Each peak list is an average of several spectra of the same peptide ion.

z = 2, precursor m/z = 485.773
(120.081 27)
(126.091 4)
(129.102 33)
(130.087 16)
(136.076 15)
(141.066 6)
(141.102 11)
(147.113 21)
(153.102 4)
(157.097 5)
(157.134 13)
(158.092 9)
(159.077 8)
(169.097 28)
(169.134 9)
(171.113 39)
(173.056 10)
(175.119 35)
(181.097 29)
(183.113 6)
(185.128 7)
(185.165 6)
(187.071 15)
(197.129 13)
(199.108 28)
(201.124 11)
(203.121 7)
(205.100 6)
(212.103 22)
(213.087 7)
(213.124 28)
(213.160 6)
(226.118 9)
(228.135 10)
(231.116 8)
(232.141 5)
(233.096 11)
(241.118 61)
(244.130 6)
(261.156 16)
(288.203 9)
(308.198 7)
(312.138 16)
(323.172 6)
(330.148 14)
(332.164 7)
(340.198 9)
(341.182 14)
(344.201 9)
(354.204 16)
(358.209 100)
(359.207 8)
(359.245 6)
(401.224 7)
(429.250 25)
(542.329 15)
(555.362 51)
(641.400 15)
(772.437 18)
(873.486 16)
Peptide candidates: {"PTMVLAPNK": "99%"}
Mods: none
Monoisotopic mass: 969.5317 Da
Matched intensity: 46%
Source protein: UvrABC system protein B (uvrB, P0A8F8)
Taxon: Escherichia coli
Order not shown by the fragments: none
Fragment assignments: 129.102 y1-H2O, 130.087 y1-NH3, 147.113 y1, 171.113 a2, 181.097 b2-H2O, 199.108 b2, 244.130 y2-NH3, 261.156 y2, 312.138 b3-H2O, 330.148 b3, 332.164 internal TMV, 340.198 y3-H2O, 341.182 y3-NH3, 344.201 internal MVL, 358.209 y3, 359.207 y3 isotope, 429.250 y4, 542.329 y5, 641.400 y6, 772.437 y7, 873.486 y8

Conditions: Taxonomy: Escherichia coli. Fragmented by HCD.